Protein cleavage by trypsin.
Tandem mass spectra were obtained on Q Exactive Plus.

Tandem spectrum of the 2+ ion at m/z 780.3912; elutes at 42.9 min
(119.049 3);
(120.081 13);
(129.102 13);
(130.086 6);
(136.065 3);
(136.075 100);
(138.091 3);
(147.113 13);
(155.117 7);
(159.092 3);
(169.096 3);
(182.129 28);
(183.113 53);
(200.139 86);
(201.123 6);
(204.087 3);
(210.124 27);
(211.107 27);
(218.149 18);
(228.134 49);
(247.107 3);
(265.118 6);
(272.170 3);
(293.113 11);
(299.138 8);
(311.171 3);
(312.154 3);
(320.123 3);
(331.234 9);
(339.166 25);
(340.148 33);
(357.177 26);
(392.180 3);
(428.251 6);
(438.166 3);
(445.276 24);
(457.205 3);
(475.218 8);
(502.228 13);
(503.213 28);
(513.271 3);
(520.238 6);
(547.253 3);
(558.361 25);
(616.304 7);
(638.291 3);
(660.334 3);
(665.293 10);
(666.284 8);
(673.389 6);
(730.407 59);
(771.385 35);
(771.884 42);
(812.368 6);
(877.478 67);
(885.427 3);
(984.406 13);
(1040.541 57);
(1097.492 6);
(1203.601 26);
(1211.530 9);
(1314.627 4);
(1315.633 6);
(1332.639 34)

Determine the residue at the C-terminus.
Lysine, written K.

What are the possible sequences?
QVEYYFGDINLAK
Confidence in the match: 0.99

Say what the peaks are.
y(1)+ at 147.113 | y(2)+ at 218.149 | y(3)+ at 331.234 | y(4)+ at 445.276 | y(5)+ at 558.361 | y(6)+ at 673.389 | y(7)+ at 730.407 | y(8)+ at 877.478 | y(9)+ at 1040.541 | y(10)+ at 1203.601 | y(11)+ at 1332.639 | b(2)+ at 228.134 | b(3)+ at 357.177 | b(4)+ at 520.238 | y(1)-H2O+ at 129.102 | y(1)-NH3+ at 130.086 | y(2)-NH3+ at 201.123 | y(4)-NH3+ at 428.251 | y(11)-H2O+ at 1314.627 | b(2)-H2O+ at 210.124 | b(2)-NH3+ at 211.107 | b(3)-H2O+ at 339.166 | b(3)-NH3+ at 340.148 | b(4)-H2O+ at 502.228 | b(4)-NH3+ at 503.213 | b(5)-H2O+ at 665.293 | b(6)-H2O+ at 812.368 | b(8)-H2O+ at 984.406 | b(9)-H2O+ at 1097.492 | b(10)-H2O+ at 1211.530 | a(2)+ at 200.139 | prec-H2O++ at 771.385 | int. EY-CO at 265.118 | int. EY at 293.113 | int. FGD at 320.123 | int. VEY at 392.180 | imm(F) at 120.081 | imm(Y) at 136.075 | prec-H2O++ M+1 at 771.884 | y(11)-H2O+ M+1 at 1315.633